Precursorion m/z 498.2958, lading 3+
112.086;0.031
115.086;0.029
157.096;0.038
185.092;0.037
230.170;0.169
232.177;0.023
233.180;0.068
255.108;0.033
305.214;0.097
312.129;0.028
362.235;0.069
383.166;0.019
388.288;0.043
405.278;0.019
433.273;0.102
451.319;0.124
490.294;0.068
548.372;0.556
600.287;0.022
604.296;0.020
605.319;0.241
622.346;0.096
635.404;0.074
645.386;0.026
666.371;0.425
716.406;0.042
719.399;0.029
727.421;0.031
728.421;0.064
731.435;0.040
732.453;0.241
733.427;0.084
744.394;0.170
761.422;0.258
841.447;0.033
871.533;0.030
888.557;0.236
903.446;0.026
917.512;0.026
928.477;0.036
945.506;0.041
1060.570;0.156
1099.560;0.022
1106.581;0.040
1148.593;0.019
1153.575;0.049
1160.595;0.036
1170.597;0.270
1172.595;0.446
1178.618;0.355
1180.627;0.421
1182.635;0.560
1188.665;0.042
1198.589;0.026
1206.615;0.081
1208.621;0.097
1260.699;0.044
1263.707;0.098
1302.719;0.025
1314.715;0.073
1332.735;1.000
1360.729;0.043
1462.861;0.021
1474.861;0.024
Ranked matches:
- [+304.2071]-GAGDRPSPK[+304.2071] - near certain
Share of listed intensity explained: 33% | From protein: ATPase family AAA domain-containing protein 3A (Atad3a, Q925I1) | Residues: 35-43 | Observed mass: 1491.866 Da | Residues whose order the peaks leave open: none
Ion assignments: {"451.32": "y1+", "548.37": "y2+", "635.40": "y3+", "732.45": "y4+", "888.56": "y5+", "362.24": "b1+", "433.27": "b2+", "490.29": "b3+", "605.32": "b4+", "761.42": "b5+", "945.51": "b7+", "871.53": "y5-NH3+", "744.39": "b5-NH3+", "841.45": "b6-NH3+", "928.48": "b7-NH3+", "405.28": "a2+", "733.43": "a5+", "917.51": "a7+", "112.09": "R-NH3 immonium", "305.21": "whole tag"}

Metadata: This sample is of Mus musculus origin. Conditions of this sample: strain: C57BL/6J; genotype: wild type; mixed in run: ages 6, 15, 24 and 30 months. Proteolysis: trypsin. Instrument | Orbitrap Fusion Lumos.